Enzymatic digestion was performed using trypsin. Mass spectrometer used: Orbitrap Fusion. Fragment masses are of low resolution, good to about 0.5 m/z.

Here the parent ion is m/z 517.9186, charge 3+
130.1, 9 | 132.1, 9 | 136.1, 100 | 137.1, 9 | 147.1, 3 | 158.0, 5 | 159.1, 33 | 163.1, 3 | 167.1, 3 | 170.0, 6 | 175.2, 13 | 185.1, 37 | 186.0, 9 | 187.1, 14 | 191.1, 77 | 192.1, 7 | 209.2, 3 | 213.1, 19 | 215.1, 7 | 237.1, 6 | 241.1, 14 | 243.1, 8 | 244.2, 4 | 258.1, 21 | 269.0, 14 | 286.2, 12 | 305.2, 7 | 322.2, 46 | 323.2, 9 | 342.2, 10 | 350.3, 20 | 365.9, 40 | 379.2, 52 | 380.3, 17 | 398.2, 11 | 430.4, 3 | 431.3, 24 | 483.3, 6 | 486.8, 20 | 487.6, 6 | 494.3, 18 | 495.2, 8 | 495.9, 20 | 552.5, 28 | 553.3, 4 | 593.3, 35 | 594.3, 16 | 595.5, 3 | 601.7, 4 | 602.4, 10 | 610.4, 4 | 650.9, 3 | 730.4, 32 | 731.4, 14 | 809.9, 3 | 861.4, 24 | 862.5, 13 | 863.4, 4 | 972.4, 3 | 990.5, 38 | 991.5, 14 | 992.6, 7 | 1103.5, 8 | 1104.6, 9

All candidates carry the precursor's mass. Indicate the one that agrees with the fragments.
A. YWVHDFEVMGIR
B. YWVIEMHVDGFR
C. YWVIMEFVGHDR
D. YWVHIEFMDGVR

Select B (YWVIEMHVDGFR). In terms of matched b and y ions, the counts are 6 for A, 15 for B, 10 for C and 8 for D.

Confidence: 99%
Interpreted peaks: immonium Y 136.1, immonium W 159.1, y1 175.2, y2-NH3 305.2, y2 or a2 322.2, b2 350.3, y6(2+) 365.9, y3 379.2, y3 iso1 380.3, y7(2+) or b3-H2O 431.3, y8-H2O(2+) 486.8, y4 494.3, y8(2+) 495.9, y9(2+) 552.5, y5 593.3, y5 iso1 594.3, y10(2+) 601.7, y6 730.4, y6 iso1 731.4, y7 861.4, y7 iso1 862.5, y8-H2O 972.4, y8 990.5, y8 iso1 991.5, y9 1103.5